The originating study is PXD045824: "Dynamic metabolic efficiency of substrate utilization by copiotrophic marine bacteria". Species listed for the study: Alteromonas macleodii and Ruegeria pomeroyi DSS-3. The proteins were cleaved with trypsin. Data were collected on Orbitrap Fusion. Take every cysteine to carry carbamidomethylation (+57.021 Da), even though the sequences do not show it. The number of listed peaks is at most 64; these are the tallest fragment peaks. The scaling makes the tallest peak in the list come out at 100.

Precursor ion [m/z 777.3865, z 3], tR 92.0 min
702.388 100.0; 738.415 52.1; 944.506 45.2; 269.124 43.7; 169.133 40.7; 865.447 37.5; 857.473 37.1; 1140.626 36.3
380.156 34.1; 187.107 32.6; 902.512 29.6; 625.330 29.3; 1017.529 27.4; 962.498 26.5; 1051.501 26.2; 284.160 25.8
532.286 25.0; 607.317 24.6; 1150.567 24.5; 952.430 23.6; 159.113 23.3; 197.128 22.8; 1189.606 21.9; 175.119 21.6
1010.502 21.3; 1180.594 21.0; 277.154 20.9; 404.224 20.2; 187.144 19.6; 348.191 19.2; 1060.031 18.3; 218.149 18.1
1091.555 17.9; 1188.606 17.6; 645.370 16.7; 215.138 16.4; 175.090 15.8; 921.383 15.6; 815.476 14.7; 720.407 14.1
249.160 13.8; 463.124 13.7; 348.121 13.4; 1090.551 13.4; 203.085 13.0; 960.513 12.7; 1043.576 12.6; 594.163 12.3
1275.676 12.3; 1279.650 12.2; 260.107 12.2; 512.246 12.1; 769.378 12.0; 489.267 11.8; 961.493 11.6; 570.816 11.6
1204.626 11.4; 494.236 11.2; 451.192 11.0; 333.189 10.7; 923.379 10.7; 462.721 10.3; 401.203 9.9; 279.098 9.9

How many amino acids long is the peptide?
Residue count: 23.

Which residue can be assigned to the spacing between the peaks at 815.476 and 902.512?
The observed gap, 87.036, agrees with the residue mass of serine (S), 87.032.

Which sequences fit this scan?
AMGVGDGHQVVVYDSLGLQSAAR, almost certain

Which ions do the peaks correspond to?
* 175.090 = a2
* 175.119 = y1
* 203.085 = b2
* 260.107 = b3
* 404.224 = y4
* 532.286 = y5
* 645.370 = y6
* 702.388 = y7
* 815.476 = y8
* 902.512 = y9
* 952.430 = b10
* 1017.529 = y10
* 1051.501 = b11
* 1150.567 = b12
* 1180.594 = y11
* 1279.650 = y12

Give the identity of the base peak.
At m/z 702.388 the ion is y7, which denotes the last 7 residues (GLQSAAR), charge 1+.